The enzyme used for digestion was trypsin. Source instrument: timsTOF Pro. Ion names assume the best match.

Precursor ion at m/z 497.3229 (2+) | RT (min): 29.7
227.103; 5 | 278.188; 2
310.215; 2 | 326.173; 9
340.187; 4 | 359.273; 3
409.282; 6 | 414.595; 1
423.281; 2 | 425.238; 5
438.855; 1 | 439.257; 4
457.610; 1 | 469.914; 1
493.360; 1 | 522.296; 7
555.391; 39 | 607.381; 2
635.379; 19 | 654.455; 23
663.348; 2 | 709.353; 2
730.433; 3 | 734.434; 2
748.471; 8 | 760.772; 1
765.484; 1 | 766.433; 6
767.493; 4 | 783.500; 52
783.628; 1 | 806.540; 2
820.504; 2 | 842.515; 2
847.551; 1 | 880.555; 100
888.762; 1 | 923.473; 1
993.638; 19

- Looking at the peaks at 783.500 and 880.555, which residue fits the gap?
  Observed 97.055, residue mass 97.053, matched to proline (P).

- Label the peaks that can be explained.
  y8: 880.555
y7: 783.500
y5: 555.391
y6: 654.455
prec: 993.638
b6: 635.379
int(PEV): 326.173
b7: 748.471
int(PEVPV): 522.296
int(VPVI): 409.282
int(EVPV): 425.238
int(PE): 227.103
b4: 439.257
b3: 340.187
int(PVI): 310.215
a6: 607.381
y7-18: 765.484

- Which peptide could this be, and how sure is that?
  LPEVPVIVK, 0.99